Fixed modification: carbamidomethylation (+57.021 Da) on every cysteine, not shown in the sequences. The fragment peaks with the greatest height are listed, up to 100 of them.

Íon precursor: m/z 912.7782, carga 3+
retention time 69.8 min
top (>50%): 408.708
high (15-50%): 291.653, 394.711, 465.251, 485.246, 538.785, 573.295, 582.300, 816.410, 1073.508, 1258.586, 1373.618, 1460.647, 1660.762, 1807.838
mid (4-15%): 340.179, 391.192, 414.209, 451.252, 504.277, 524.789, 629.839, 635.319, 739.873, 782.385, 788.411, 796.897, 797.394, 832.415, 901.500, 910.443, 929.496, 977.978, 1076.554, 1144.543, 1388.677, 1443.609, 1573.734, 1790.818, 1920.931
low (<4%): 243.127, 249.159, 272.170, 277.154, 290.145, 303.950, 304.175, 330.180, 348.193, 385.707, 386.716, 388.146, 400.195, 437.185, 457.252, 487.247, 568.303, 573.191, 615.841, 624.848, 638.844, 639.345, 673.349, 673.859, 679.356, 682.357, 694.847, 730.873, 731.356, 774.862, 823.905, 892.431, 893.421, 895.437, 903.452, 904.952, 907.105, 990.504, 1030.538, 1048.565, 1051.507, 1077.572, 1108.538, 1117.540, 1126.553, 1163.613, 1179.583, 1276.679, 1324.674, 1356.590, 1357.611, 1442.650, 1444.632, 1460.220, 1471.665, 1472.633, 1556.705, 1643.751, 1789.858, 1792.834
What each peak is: [(290.15, "y(2) +DR"), (391.19, "y(3) +T"), (504.28, "y(4) +L"), (635.32, "y(5) +M"), (782.39, "y(6) +F"), (910.44, "y(7) +Q"), (1073.51, "y(8) +Y"), (1144.54, "y(9) +A"), (1258.59, "y(10) +N"), (1373.62, "y(11) +D"), (1460.65, "y(12) +S"), (1573.73, "y(13) +I"), (1660.76, "y(14) +S"), (1807.84, "y(15) +F"), (1920.93, "y(16) +I"), (1126.55, "y(19) 2+ +PPH"), (414.21, "b(3) +RQE"), (485.25, "b(4) +A"), (243.13, "b(4) 2+"), (582.30, "b(5) +P"), (291.65, "b(5) 2+"), (679.36, "b(6) +P"), (340.18, "b(6) 2+"), (816.41, "b(7) +H"), (408.71, "b(7) 2+"), (929.50, "b(8) +I"), (465.25, "b(8) 2+"), (1076.55, "b(9) +F"), (538.79, "b(9) 2+"), (1276.68, "b(11) +SI"), (638.84, "b(11) 2+"), (682.36, "b(12) 2+ +S"), (739.87, "b(13) 2+ +D"), (796.90, "b(14) 2+ +N"), (832.42, "b(15) 2+ +A"), (977.98, "b(17) 2+ +YQ"), (1051.51, "b(18) 2+ +F"), (487.25, "y(4)-NH3"), (892.43, "y(7)-H2O"), (893.42, "y(7)-NH3"), (1356.59, "y(11)-NH3"), (1443.61, "y(12)-NH3"), (1556.71, "y(13)-NH3"), (1643.75, "y(14)-NH3"), (1790.82, "y(15)-NH3"), (1117.54, "y(19)-H2O 2+"), (400.20, "b(7)-NH3 2+"), (573.30, "b(10)-H2O 2+"), (629.84, "b(11)-H2O 2+"), (673.35, "b(12)-H2O 2+"), (730.87, "b(13)-H2O 2+"), (731.36, "b(13)-NH3 2+"), (823.91, "b(15)-NH3 2+"), (457.25, "a(4)"), (788.41, "a(7)"), (901.50, "a(8)"), (1048.57, "a(9)"), (907.11, "prec-NH3 3+"), (330.18, "internal IFS-H2O"), (348.19, "internal IFS"), (388.15, "internal SDNA"), (639.35, "b(11) 2+ isotope"), (797.39, "b(14) 2+ isotope")]
Ranked matches:
* RQEAPPHIFSISDNAYQFMLTDR [firm]
Elemental formula: C121H182N34O37S; Error: +0.1 ppm; Explained intensity: 85%; Cleavages seen: 19 of 22

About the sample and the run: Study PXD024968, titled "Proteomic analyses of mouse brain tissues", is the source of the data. The sample derives from Mus musculus. The protein sample was treated with trypsin for digestion. Note that the data were acquired on Q Exactive HF with HCD fragmentation.